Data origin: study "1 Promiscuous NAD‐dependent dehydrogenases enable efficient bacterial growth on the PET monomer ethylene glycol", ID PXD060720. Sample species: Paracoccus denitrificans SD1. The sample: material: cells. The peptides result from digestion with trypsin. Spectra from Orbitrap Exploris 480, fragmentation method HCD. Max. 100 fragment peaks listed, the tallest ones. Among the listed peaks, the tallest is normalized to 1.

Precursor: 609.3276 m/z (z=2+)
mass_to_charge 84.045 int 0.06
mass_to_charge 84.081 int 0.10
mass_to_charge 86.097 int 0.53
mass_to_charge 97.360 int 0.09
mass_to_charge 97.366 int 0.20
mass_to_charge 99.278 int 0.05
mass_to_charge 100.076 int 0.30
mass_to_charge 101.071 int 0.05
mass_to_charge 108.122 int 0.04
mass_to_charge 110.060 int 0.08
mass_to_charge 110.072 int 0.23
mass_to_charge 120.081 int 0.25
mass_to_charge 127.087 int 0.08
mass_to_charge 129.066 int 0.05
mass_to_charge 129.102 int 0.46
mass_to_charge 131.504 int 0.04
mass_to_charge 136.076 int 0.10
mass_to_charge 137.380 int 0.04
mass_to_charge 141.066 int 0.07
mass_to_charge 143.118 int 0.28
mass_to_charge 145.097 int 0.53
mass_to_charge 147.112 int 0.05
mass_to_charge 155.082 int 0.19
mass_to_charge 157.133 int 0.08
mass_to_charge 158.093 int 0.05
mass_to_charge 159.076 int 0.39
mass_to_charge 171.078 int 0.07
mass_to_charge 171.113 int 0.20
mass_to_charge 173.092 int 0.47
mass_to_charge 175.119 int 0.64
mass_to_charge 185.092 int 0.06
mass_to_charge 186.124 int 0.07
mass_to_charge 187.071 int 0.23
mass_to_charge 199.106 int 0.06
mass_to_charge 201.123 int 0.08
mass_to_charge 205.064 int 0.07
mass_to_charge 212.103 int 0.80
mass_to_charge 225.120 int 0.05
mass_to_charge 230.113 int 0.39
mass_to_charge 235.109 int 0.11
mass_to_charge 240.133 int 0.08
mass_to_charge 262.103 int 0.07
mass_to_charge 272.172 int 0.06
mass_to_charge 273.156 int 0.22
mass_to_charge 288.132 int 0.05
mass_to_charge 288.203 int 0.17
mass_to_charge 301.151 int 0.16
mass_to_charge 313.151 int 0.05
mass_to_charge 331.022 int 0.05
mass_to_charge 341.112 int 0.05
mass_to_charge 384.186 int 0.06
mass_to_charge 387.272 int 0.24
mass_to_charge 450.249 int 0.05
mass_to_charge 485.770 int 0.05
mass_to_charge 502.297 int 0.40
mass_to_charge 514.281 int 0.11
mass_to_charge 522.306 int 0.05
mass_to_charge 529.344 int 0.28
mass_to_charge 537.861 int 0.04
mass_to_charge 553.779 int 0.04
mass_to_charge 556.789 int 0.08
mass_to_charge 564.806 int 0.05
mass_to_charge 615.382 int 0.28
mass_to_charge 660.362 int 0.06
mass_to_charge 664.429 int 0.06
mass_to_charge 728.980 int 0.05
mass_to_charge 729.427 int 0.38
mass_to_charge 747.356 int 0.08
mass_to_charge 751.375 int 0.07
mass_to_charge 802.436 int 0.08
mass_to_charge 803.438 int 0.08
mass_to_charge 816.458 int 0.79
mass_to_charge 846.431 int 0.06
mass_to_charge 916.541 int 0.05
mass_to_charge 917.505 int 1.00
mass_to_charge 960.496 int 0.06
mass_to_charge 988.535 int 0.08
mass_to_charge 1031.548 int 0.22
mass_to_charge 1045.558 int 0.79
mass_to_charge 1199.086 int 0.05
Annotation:
175.119 → y1
288.203 → y2
387.272 → y3
502.297 → y4
615.382 → y5
729.427 → y6
816.458 → y7
917.505 → y8
988.535 → y9
1045.558 → y10
173.092 → b2
230.113 → b3
301.151 → b4
158.093 → y1-NH3
450.249 → y8-H2O++
485.770 → y9-H2O++
514.281 → y10-H2O++
564.806 → y11-H2O++
155.082 → b2-H2O
212.103 → b3-H2O
384.186 → b5-H2O
145.097 → a2
273.156 → a4
101.071 → int. GA-CO
129.066 → int. GA
141.066 → int. TG-H2O
159.076 → int. TG
86.097 → imm(L/I)
Proposed sequence: ATGATSNIDVLR (confidence 99%)
Molecular formula: C50H88N16O19 | Precursor mass error: -0.4 ppm | Matched intensity: 63% | Cleavages seen: 10 of 11 | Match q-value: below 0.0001 | Protein match: Membrane fusion protein (MFP) family protein (Pden_2412, A1B4Q6) | Observed mass: 1216.641 Da